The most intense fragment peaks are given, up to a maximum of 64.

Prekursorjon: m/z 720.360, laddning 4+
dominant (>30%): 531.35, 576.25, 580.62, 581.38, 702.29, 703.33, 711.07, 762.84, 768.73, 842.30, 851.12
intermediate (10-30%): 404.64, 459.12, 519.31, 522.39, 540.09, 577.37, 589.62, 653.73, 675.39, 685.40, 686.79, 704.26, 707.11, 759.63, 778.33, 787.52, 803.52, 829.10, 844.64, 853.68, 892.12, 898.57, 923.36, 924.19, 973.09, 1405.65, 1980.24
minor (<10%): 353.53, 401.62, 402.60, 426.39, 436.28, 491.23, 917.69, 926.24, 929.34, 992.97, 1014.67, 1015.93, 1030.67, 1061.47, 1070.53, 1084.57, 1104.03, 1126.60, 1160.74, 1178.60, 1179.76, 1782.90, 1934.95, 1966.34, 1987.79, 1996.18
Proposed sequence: QQIESYDQSVQVSNVGTVLQVGDGTAR (confidence 0.90)
Share of listed intensity explained: 40% | Backbone bonds with an ion: 8 of 26 | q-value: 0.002 | From protein: ATP synthase subunit alpha (atpA, P27179) | Precursor neutral mass: 2877.411 Da | Order not shown by the fragments: Q1-V10, Q11-V12, S13-V15, G16-V18, D23-R27
Labelled peaks: y5 at 519.31, y6 at 576.25, y7 at 675.39, y8 at 803.52, y8++ at 402.60, y9++ at 459.12, y17++ at 851.12, b10 at 1178.60, b12 at 1405.65, b12++ at 703.33, b15++ at 853.68, y9-H2O at 898.57, y18-NH3 at 1782.90, b9-H2O at 1061.47, b10-H2O at 1160.74, b15-H2O++ at 844.64, b17-H2O++ at 923.36, b18-H2O++ at 973.09, y16-H2O++ or y16-NH3++ at 778.33, y6 isotope at 577.37

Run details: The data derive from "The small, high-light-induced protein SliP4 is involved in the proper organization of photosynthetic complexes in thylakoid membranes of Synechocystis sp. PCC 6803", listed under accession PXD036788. Organism(s): Synechocystis sp. PCC 6803. Proteins were proteolysed with trypsin. The data come from LTQ Orbitrap Velos. Low-resolution MS/MS; allow 0.5 m/z on fragment masses.